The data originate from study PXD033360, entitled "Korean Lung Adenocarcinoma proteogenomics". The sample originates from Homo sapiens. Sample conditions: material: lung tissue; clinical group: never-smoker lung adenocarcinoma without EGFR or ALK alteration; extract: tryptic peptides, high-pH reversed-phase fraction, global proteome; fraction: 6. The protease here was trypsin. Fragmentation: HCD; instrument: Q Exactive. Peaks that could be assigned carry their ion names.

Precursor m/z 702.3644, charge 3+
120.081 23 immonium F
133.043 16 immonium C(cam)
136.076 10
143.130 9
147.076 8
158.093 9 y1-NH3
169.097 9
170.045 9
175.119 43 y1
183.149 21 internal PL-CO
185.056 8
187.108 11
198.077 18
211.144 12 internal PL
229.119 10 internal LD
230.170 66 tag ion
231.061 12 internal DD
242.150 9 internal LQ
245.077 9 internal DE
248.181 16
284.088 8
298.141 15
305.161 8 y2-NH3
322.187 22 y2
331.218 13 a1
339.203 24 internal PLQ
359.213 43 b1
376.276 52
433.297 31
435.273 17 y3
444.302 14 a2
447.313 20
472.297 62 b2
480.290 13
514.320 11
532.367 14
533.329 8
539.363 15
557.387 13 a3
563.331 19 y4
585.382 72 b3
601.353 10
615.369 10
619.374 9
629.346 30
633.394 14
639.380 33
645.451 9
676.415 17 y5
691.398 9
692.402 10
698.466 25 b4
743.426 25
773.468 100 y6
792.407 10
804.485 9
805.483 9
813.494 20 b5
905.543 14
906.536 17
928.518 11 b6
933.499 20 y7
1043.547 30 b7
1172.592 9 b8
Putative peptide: [TMT6plex]-EIILDDDEC[Carbamidomethyl]PLQIFR (firm, 99%)
Modifications: a TMT 6/10/11-plex tag on the N-terminus and carbamidomethylation on C9 | Bonds covered: 14 of 14 | Neutral mass: 2104.071 Da | Order not shown by the fragments: none